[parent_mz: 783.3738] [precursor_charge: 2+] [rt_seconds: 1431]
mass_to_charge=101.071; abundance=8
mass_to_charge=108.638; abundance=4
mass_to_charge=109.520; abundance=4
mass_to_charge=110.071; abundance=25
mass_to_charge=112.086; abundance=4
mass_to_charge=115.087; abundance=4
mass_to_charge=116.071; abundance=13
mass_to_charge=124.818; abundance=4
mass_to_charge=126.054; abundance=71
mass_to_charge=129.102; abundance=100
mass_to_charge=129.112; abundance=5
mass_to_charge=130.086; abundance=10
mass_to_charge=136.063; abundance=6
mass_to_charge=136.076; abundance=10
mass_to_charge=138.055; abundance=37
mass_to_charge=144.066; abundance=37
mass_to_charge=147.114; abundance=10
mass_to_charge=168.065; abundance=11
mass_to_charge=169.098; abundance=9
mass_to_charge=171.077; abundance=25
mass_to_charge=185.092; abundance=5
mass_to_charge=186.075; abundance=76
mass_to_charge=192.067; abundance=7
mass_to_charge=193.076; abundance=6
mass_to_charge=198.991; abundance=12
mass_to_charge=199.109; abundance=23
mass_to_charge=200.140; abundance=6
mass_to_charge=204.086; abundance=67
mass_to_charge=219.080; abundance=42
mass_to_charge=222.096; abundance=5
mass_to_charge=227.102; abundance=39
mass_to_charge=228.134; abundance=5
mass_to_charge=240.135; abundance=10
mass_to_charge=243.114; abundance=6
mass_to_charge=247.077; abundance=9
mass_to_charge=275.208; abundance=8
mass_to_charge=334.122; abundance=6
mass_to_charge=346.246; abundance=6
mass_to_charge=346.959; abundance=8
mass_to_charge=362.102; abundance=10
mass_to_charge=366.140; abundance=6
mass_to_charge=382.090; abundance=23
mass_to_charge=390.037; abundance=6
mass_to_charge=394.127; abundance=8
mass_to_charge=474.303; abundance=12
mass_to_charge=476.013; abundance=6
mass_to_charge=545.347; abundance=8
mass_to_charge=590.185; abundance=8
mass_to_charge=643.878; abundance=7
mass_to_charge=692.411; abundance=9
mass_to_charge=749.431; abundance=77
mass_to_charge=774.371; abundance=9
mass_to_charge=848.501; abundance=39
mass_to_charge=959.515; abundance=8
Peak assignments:
mz,ion
147.11,y(1) +K
275.21,y(2) +K
346.25,y(3) +A
474.30,y(4) +Q
545.35,y(5) +A
692.41,y(6) +F
749.43,y(7) +G
848.50,y(8) +V
247.08,b(2) +DM
362.10,b(3) +D
590.19,b(5) +NN
129.10,y(1)-18
130.09,y(1)-17
219.08,a(2)
774.37,p-18^2+
101.07,imm(Q)
Candidate: DMDNNQVGFAQAKK
Estimated confidence: confident, 99%
Modified residues: none
Monoisotopic mass: 1564.7304 Da
Precursor mass error: +1.7 ppm
Explained intensity: 37%
Protein: Lysosomal aspartic protease-like (LOC103508123, A0A3Q0IQP8)
Position in protein: 178-191
Protein's organism: Diaphorina citri
Precursor neutral mass: 1564.733 Da
Residues whose order the peaks leave open: D1-M2

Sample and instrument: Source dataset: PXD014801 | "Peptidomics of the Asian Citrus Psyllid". This sample is of Diaphorina citri origin. The study develops methods to extract endogenous peptides from the Asian citrus psyllid, the insect vector of the bacteria causing Huanglongbing, and describes its native peptidome with a focus on candidate neuropeptides. Phenol, chloroform/methanol and TCA/acetone extraction methods were compared. Undigested sample; no protease applied. Recorded on Orbitrap Fusion Lumos.